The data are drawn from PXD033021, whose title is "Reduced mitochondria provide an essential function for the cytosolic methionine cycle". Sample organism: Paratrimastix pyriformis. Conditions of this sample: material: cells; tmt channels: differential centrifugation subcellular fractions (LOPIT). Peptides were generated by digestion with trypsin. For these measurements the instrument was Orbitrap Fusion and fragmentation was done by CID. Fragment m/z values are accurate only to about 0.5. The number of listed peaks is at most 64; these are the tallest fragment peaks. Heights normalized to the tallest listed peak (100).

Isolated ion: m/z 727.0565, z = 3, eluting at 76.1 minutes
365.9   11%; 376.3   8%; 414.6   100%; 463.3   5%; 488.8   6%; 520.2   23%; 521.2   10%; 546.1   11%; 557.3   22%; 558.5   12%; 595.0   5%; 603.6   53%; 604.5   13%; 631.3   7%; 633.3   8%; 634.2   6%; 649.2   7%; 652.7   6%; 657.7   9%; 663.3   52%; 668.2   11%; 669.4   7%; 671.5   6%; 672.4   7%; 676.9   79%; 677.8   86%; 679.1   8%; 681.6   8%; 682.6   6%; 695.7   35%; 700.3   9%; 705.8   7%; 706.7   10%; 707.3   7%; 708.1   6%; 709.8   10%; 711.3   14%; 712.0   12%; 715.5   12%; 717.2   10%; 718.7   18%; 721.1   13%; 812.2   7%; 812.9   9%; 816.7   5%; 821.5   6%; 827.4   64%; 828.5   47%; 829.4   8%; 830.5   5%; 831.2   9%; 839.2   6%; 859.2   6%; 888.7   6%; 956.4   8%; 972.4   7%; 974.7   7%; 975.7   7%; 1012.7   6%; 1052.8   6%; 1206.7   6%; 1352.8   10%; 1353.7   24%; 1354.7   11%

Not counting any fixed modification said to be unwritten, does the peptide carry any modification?
Yes, this peptide has a TMT 6/10/11-plex tag on the N-terminus and a TMT 6/10/11-plex tag on K16.

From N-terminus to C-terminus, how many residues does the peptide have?
Length: 16 residues.

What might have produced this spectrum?
(+229.16)-QQAPPSHDDFPPLGSK(+229.16) - near certain, 99%

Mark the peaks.
414.6: y6²⁺; 676.9: b10²⁺; 827.4: y6; 603.6: b9²⁺; 520.2: y3; 557.3: b3; 721.1: precursor-H2O³⁺; 546.1: b8²⁺; 668.2: b10-H2O²⁺ or b10-NH3²⁺; 365.9: y5²⁺; 1352.8: b10; 521.2: y3 isotope; 633.3: y4; 376.3: y1; 974.7: y7; 705.8: y11-H2O²⁺; 859.2: b14²⁺; 671.5: y10²⁺; 463.3: y2

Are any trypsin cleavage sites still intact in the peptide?
No missed cleavages.

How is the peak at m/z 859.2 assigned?
m/z 859.2 is identified as b14²⁺, representing the first 14 residues (QQAPPSHDDFPPLG), charge 2+.

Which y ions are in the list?
y1, y2, y3, y4, y5, y6, y7 and y10.